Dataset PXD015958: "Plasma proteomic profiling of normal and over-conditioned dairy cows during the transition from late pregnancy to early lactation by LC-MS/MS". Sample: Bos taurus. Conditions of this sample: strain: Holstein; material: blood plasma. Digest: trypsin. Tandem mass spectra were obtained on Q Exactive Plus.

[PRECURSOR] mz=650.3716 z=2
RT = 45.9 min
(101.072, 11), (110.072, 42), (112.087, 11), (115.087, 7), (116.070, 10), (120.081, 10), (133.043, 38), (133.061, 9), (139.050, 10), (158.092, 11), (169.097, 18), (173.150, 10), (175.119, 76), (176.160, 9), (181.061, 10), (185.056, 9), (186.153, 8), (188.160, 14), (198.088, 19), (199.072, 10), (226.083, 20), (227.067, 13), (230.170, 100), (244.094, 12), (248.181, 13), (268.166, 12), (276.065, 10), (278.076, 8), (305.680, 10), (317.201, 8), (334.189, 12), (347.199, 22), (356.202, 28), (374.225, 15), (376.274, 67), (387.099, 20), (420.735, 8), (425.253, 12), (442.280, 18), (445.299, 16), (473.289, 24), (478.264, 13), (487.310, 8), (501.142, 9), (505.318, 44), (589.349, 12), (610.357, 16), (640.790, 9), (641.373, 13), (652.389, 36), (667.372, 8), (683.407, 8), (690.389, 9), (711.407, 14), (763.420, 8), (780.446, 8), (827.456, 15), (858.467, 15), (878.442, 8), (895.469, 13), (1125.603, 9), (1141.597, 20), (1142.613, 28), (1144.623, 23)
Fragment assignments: 110.072 -> H immonium, 112.087 -> R-NH3 immonium, 120.081 -> F immonium, 158.092 -> y1-NH3, 175.119 -> y1, 230.170 -> tag ion, 268.166 -> int. PAV, 317.201 -> b1, 347.199 -> b5-H2O^2+, 356.202 -> b5^2+, 374.225 -> b2, 420.735 -> b6-H2O^2+, 425.253 -> y4-NH3, 442.280 -> y4, 445.299 -> a3, 473.289 -> b3, 478.264 -> b7^2+, 589.349 -> y5, 610.357 -> b4, 641.373 -> parent-H2O^2+, 683.407 -> a5, 690.389 -> y6, 711.407 -> b5, 827.456 -> y7, 858.467 -> b6, 1125.603 -> b9
Shortlist: {"[TMT6plex]-SGVHTFPAVR": "99%"}
PTMs: a TMT 6/10/11-plex tag on the N-terminus
Share of listed intensity explained: 47%
Cleavages seen: 8 of 9
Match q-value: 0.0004
Observed mass: 1298.729 Da
Order taken from the database: A8-V9